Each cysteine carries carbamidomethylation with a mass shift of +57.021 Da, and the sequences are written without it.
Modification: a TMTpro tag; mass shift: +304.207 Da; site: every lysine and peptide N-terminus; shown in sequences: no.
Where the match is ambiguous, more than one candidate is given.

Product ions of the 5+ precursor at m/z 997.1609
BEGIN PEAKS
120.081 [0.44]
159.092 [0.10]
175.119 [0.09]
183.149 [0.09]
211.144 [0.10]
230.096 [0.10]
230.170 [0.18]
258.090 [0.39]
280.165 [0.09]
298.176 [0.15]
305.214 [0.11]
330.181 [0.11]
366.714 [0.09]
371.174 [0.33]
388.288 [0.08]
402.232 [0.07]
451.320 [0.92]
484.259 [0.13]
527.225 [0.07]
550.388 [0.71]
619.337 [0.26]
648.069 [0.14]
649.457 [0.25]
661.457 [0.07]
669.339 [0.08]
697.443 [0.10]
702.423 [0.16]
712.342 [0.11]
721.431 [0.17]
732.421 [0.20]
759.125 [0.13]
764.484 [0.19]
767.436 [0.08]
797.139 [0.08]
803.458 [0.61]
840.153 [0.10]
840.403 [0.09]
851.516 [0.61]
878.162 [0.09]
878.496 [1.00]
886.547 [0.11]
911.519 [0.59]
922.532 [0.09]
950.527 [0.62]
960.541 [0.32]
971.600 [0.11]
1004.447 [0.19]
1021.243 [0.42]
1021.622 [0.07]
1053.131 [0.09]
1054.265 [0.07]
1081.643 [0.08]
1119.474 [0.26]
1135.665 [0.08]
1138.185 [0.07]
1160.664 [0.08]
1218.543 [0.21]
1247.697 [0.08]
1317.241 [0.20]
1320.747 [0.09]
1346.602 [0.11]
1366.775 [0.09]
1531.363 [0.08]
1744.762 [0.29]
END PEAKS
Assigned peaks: 451.320 is y1 +K | 550.388 is y2 +V | 649.457 is y3 +V | 764.484 is y4 +D | 851.516 is y5 +S | 1021.622 is y7 +GI | 1135.665 is y8 +N | 1320.747 is y10 +GQ | 697.443 is b3 +RVH | 886.547 is b10²⁺ | 971.600 is b12²⁺ +GL | 648.069 is b12³⁺ | 1053.131 is b13²⁺ +Y | 702.423 is b13³⁺ | 1081.643 is b14²⁺ +G | 721.431 is b14³⁺ | 1138.185 is b15²⁺ +I | 759.125 is b15³⁺ | 797.139 is b16³⁺ +N | 840.153 is b17³⁺ +E | 1317.241 is b18²⁺ +D | 878.496 is b18³⁺ | 1366.775 is b19²⁺ +V | 911.519 is b19³⁺ | 960.541 is b20³⁺ +F | 1531.363 is b22-H2O²⁺ | 183.149 is internal PI-CO | 211.144 is internal PI | 230.096 is internal PC-CO | 258.090 is internal PC | 280.165 is internal PIS-H2O | 298.176 is internal PIS | 371.174 is internal PCI | 484.259 is internal PCIL | 669.339 is internal PCILGQ | 120.081 is Imm-F | 305.214 is whole tag
Best match: RVHPISTMIKGLYGINEDVFLSVPCILGQNGISDVVK (99%)
Mods: only the fixed ones
Chemical formula: C206[13C]21H373N51[15N]6O62S2
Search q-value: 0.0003
Source protein: L-lactate dehydrogenase A chain (Ldha, P06151)
Protein's organism: Mus musculus
Observed mass: 4980.768 Da
Order not shown by the fragments: R1-H3, P4-K10, G11-L12, L21-L27, G28-Q29, G31-I32

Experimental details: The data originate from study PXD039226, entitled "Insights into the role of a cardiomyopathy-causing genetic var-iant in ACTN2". Species of origin: Mus musculus. The sample: strain: C57BL/6J; material: embryonic heart ventricle; time: embryonic day 15.5; multiplexed genotypes: wild type and homozygous Actn2 p.Met228Thr (6 each). The protease here was trypsin. Instrument for these spectra: Q Exactive HF.